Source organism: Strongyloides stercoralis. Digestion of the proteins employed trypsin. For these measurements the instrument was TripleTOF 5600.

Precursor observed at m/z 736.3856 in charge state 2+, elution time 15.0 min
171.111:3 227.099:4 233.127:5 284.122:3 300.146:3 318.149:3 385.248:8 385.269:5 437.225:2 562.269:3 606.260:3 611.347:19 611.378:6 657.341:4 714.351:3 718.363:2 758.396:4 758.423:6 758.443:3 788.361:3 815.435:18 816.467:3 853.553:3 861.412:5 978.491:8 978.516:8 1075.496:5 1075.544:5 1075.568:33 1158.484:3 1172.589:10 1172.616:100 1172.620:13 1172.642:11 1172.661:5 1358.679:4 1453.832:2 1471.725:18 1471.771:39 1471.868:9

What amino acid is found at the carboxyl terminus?
Residue: arginine (R).

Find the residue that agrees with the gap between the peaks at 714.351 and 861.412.
Taking the difference yields 147.061, in agreement with phenylalanine (F), residue mass 147.068.

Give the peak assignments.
{"b2+": 171.11, "y3+": 385.25, "int PPYGF": 562.27, "y5+": 611.35, "b7+": 714.35, "y6+": 758.42, "y7+": 815.44, "b8+": 861.41, "y8+": 978.52, "y9+": 1075.57, "y10+": 1172.62, "y12+": 1358.68, "precursor+": 1471.77}

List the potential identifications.
LGEPPYGFPEPLR (confidence 0.99)

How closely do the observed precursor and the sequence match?
That is an error of +4.0 ppm, since the calculated m/z is 736.3826.

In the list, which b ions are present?
b2, b7 and b8.